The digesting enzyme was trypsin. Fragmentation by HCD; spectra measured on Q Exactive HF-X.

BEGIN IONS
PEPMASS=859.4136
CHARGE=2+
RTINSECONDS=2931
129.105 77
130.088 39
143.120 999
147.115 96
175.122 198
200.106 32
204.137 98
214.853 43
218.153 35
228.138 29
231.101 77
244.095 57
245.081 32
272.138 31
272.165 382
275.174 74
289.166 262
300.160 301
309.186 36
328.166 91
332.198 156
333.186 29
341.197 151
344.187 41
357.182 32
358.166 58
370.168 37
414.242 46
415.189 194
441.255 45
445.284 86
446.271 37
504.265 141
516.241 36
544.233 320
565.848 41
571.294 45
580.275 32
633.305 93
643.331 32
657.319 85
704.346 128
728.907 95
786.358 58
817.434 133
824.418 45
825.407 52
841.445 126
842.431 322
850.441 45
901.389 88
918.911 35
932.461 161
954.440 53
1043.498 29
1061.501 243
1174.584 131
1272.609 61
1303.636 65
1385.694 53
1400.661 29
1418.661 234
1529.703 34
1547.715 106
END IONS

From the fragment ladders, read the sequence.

The neutral mass calculated from the precursor m/z 859.4136 and charge 2+ is 1716.813 Da.

y ladder from the C-terminus, baseline water + proton = 19.018:
y1 147.115: +128.097 = K
y2 204.137: +57.022 = G
y3 341.197: +137.060 = H
y4 504.265: +163.068 = Y
y5 633.305: +129.040 = E
y6 704.346: +71.041 = A
y7 817.434: +113.088 = L/I
y8 932.461: +115.027 = D
y9 1061.501: +129.040 = E
y10 1174.584: +113.083 = L/I
y11 1303.636: +129.052 = E
y12 1418.661: +115.025 = D
y13 1547.715: +129.054 = E
Delta (MH+ - last y): 170.10 = L/I with the terminal +57.02

In the b series, reading runs from the N-terminus and begins at a proton (1.007):
b2 300.160: +299.153 = a gap that fits L/I + W (order open)
b3 415.189: +115.029 = D
b4 544.233: +129.044 = E
b5 657.319: +113.086 = L/I
b6 786.358: +129.039 = E
b7 901.389: +115.031 = D

The matched sequence, [+57.0215]-IEDELEDLAEYHGK, has a theoretical mass of 1716.784 Da. The ladders do not distinguish L from I.

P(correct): 85%
Fragment annotation:
147.115: y1
204.137: y2
341.197: y3
504.265: y4
633.305: y5
704.346: y6
817.434: y7
932.461: y8
1061.501: y9
1174.584: y10
1303.636: y11
1418.661: y12
1547.715: y13
300.160: b2
415.189: b3
544.233: b4
657.319: b5
786.358: b6
901.389: b7
129.105: y1-H2O
130.088: y1-NH3
1043.498: y9-H2O
1400.661: y12-H2O
1529.703: y13-H2O
143.120: a1
272.165: a2
516.241: a4
245.081: internal ED
358.166: internal DEL